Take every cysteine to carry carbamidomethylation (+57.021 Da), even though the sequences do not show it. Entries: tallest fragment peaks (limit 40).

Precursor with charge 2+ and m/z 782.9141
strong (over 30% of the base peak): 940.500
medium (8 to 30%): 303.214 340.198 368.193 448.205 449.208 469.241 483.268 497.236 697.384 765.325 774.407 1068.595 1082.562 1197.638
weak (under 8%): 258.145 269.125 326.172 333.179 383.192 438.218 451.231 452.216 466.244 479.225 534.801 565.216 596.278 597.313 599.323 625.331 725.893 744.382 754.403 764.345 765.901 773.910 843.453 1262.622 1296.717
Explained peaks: 483.268 y4, 597.313 y5, 744.382 y6, 843.453 y7, 940.500 y8, 1068.595 y9, 534.801 y9++, 1197.638 y10, 599.323 y10++, 1296.717 y11, 697.384 y12++, 725.893 y13++, 754.403 y14++, 269.125 b4, 368.193 b5, 497.236 b6, 625.331 b7, 1082.562 b11, 466.244 y4-NH3, 479.225 b6-H2O, 340.198 a5, 469.241 a6, 773.910 parent-H2O++, 774.407 parent-NH3++, 258.145 internal EK, 326.172 internal PVE, 383.192 internal GPVE
What it could be:
1) GGGPVEKPVFNPPNR	99%
Monoisotopic mass: 1563.8158 Da; Matched intensity: 81%; Backbone bonds with an ion: 11 of 14; Organism: Myxococcus xanthus; Precursor neutral mass: 1563.814 Da

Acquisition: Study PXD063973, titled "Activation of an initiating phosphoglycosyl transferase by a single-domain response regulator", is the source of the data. Sample from Myxococcus xanthus DK 1622. Recorded for this sample: strain: DK1622 background; material: cells. The protein sample was treated with trypsin for digestion. Spectra were recorded on Orbitrap Exploris 480 using HCD fragmentation.